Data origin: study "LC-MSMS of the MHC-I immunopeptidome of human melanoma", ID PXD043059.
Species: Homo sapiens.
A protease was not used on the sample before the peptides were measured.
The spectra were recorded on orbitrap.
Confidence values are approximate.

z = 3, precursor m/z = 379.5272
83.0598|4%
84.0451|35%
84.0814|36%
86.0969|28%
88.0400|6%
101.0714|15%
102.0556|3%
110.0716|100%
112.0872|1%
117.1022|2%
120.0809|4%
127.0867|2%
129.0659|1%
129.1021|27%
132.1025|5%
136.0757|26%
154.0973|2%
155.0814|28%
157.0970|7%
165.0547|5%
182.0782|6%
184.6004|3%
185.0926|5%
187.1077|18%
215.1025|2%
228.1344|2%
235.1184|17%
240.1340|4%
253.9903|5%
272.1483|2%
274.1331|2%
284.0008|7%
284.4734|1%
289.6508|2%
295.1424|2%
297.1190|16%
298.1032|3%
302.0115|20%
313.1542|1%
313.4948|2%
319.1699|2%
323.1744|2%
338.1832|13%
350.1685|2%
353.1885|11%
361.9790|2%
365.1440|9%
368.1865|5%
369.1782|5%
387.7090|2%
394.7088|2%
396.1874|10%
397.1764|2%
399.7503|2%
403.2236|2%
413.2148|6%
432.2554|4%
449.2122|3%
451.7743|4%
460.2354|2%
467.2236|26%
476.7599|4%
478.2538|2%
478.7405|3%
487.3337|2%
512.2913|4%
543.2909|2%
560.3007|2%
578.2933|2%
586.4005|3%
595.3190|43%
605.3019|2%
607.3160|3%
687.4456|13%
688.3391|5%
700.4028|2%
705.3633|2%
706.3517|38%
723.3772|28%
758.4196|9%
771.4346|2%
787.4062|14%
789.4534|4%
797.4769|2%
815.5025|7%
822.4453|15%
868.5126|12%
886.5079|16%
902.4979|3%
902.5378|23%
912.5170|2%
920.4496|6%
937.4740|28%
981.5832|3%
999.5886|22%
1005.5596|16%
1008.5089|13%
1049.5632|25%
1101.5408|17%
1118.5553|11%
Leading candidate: QADVQKERY, probability 99%
Mods: none | Bonds covered: 8 of 8 | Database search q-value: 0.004 | Species: Homo sapiens | Precursor neutral mass: 1135.560 Da | Residues whose order the peaks leave open: none
Fragment ions: 595.3190 [y4]; 706.3517 [y5-NH3]; 84.0814 [imm K-NH3]; 84.0451 [imm E-H2O]; 723.3772 [y5]; 937.4740 [y7]; 136.0757 [imm Y]; 467.2236 [y3]; 297.1190 [b3-H2O]; 822.4453 [y6]; 101.0714 [a1]; 338.1832 [y2]; 1008.5089 [y8]; 353.1885 [y5-H2O++]; 396.1874 [b4-H2O]; 920.4496 [y7-NH3]; 182.0782 [y1]; 88.0400 [imm D]; 298.1032 [b3-NH3]; 102.0556 [imm E]; 449.2122 [y3-H2O]; 460.2354 [y7-H2O++]; 289.6508 [y4-NH3++]; 578.2933 [y4-NH3]; 478.2538 [b8++]; 705.3633 [y5-H2O]; 112.0872 [imm R-NH3]
Probably mixed in: HPSQTVRKAL (3+, m/z 379.56): 132.1025 [y1]; 235.1184 [b2]; 487.3337 [y4]; 586.4005 [y5]; 687.4456 [y6]; 815.5025 [y7]; 902.5378 [y8]; 999.5886 [y9]; 1005.5596 [b9]